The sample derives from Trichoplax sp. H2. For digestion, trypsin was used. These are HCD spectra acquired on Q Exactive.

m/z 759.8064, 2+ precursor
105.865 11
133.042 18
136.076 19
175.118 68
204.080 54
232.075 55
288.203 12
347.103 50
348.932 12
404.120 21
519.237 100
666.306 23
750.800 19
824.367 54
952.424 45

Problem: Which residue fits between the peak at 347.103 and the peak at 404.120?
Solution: Gap of 57.017 observed, consistent with residue mass 57.021 for glycine (G).

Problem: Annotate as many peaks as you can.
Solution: 133.042 = a1; 136.076 = imm Y; 175.118 = y1; 204.080 = a2; 232.075 = b2; 347.103 = b3; 404.120 = b4; 519.237 = y4; 666.306 = y5; 750.800 = parent-18(2+); 824.367 = y7; 952.424 = y8

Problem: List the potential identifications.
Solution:
  C[+57.0215]ADGYQGTFPSC[+57.0215]R (secure)

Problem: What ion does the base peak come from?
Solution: Ion y4 is the peak at m/z 519.237: the last 4 residues (PSCR), charge 1+.

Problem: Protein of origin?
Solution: Uncharacterized protein (TRIADDRAFT_24524, B3RUG1, Trichoplax adhaerens), residues 1134 to 1146.